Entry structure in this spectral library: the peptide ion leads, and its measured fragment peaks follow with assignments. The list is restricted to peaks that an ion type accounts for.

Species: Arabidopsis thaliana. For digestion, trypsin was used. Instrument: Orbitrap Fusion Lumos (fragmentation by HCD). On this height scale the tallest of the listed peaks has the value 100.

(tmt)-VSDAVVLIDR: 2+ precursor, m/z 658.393
175.119 100 y1
230.170 73 cleaved tag
273.119 10 y2-NH3
301.244 25 a1
329.239 33 b1
531.299 42 b3
602.339 33 b4
649.386 15 precursor-H2O(2+)
701.403 60 b5
785.490 46 y7
800.473 67 b6
913.556 31 b7
987.547 45 y9
1141.662 32 b9
Confidence: very strong, 99%

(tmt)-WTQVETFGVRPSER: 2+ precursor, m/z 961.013
175.119 25 y1
230.171 60 cleaved tag
388.256 15 a1
416.251 28 b1
488.248 31 y4
517.298 15 b2
645.357 26 b3
717.394 8 b10(2+)
717.893 8 b10(2+) 13C
744.426 17 b4
873.468 23 b5
873.955 19 b13(2+)
874.461 38 b13(2+) 13C
952.005 24 precursor-H2O(2+)
952.503 100 precursor-NH3(2+)
974.517 8 b6
1048.553 8 y9
1178.605 12 b8
Confidence: very strong, 99%

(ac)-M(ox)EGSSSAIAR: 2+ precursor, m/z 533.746
162.058 15 a1
175.119 26 y1
190.053 91 b1
229.131 7 y2-NH3
246.157 13 y2
255.098 8 b2-CH4SO
359.241 9 y3
430.279 11 y4
501.749 11 precursor-CH4SO(2+)
517.311 16 y5
604.342 29 y6
691.375 27 y7
748.397 57 y8
859.427 17 y9-H2O
877.439 100 y9
Confidence: very strong, 99%

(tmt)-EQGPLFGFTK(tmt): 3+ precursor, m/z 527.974
120.081 100 imm F
230.170 30 cleaved tag
376.276 42 y1
477.324 61 y2
544.293 81 b3
624.392 16 y3
681.414 61 y4
726.435 33 a5
754.430 91 b5
828.481 16 y5
901.499 12 b6
958.523 23 b7
Confidence: very strong, 98%